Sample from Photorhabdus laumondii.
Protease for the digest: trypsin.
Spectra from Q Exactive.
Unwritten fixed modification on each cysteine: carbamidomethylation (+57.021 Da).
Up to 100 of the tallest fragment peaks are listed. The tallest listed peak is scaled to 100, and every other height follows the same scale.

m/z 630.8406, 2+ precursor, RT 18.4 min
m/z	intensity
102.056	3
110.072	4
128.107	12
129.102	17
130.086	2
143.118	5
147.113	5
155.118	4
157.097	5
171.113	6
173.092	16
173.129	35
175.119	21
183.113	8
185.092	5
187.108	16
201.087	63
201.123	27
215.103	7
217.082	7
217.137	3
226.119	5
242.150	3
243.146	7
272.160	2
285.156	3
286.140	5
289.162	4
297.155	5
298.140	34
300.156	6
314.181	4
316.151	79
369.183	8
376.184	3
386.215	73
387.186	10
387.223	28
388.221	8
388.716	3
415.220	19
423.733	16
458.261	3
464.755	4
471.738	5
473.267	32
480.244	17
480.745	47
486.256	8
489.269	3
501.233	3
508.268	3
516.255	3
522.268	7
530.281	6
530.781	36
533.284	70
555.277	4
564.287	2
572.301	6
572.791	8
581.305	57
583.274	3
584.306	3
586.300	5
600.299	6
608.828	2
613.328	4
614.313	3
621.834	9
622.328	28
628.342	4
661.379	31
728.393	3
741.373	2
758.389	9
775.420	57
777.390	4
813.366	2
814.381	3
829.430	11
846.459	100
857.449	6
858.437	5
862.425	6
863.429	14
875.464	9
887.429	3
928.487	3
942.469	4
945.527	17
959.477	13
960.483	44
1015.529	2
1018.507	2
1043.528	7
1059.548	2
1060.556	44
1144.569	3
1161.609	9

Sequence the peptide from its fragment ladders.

Precursor record: m/z 630.8406 | charge 2+ | neutral mass 1259.667 Da.

y ladder, starting at 19.018 for water plus a proton, read from the C-terminus:
y1 175.119: +156.101 = R
y2 289.162: +114.043 = N
y3 386.215: +97.053 = P
y4 533.284: +147.069 = F
y5 661.379: +128.095 = K
y6 775.420: +114.041 = N
y7 846.459: +71.039 = A
y8 945.527: +99.068 = V
y9 1060.556: +115.029 = D
y10 1161.609: +101.053 = T
From the final y ion to the whole peptide (MH+): 99.06 = V

b series, reading in from the N-terminus, initial value a proton (1.007):
b2 201.123: +200.116 = a gap that may be L/I + S, or T + V (this step gives no order)
b3 316.151: +115.028 = D
b4 415.220: +99.069 = V
b5 486.256: +71.036 = A
b6 600.299: +114.043 = N
b7 728.393: +128.094 = K
b8 875.464: +147.071 = F
Between the last b ion and the whole peptide (MH+ - H2O): 367.20 = a gap, left open

matched_peptide = VTDVANKFPNR; calculated_mass = 1259.662 Da.

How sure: 0.99
Explained peaks: 143.118: internal VA-CO, 171.113: internal VA, 173.129: a2, 175.119: y1, 183.113: b2-H2O, 187.108: internal DV-CO, 201.123: b2, 215.103: internal DV, 217.082: internal TD, 243.146: internal NK, 285.156: internal VAN, 286.140: internal DVA, 289.162: y2, 298.140: b3-H2O, 314.181: internal ANK, 316.151: b3, 386.215: y3, 387.186: internal TDVA, 387.223: a4, 388.221: a4 iso1, 415.220: b4, 423.733: y7(2+), 458.261: a5, 464.755: y8-NH3(2+), 473.267: y8(2+), 486.256: b5, 516.255: y4-NH3, 522.268: y9-NH3(2+), 530.781: y9(2+), 533.284: y4, 572.301: y10-H2O(2+), 572.791: y10-NH3(2+), 581.305: y10(2+), 583.274: b6-NH3, 600.299: b6, 621.834: parent-H2O(2+), 622.328: parent-NH3(2+), 661.379: y5, 728.393: b7, 758.389: y6-NH3, 775.420: y6, 829.430: y7-NH3, 846.459: y7, 857.449: b8-H2O, 858.437: b8-NH3, 875.464: b8, 945.527: y8, 1043.528: y9-NH3, 1060.556: y9, 1144.569: y10-NH3, 1161.609: y10